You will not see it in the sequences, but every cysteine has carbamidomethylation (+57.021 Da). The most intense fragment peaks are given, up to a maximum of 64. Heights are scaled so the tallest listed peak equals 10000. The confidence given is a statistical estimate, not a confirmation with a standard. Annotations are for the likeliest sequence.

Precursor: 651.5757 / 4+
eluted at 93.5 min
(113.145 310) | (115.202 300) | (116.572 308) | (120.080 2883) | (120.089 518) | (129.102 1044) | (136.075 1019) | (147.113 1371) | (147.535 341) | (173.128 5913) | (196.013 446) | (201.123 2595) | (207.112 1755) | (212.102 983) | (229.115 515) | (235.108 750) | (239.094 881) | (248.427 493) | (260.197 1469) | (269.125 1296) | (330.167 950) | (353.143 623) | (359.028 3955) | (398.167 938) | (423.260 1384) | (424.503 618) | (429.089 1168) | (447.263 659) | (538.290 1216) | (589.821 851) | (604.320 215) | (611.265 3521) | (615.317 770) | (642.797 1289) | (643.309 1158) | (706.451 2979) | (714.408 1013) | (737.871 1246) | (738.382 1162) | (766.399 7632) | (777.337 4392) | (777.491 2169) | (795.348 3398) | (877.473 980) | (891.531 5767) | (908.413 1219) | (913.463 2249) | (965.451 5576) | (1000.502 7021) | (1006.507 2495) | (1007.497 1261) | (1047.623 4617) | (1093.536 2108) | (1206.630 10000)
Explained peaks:
120.080  immonium F
129.102  y1-H2O
136.075  immonium Y
147.113  y1
173.128  a2
201.123  b2
207.112  internal-SF-CO
212.102  internal-PN
235.108  internal-SF
260.197  y2
269.125  internal-PNG
330.167  b3
398.167  internal-PNGE
423.260  y3
538.290  y4
737.871  b14^2
766.399  y6
913.463  y7
1000.502  y8
1093.536  b10
1206.630  b11
Peptide candidates:
* SLEYGVHHLGLPNGESFDLDYIK (confidence 0.99)
Mass error: +1.3 ppm
Bonds covered: 12 of 22
Protein: Carbamoyl phosphate synthase large chain (carB, P63739)
Species: Staphylococcus aureus
Residues the ladder does not order: S1-L2, Y4-G10, P12-G14, D18-L19

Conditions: The sample is from Staphylococcus aureus. Peptides were produced with trypsin as the protease. Spectra were acquired on Orbitrap Fusion Lumos.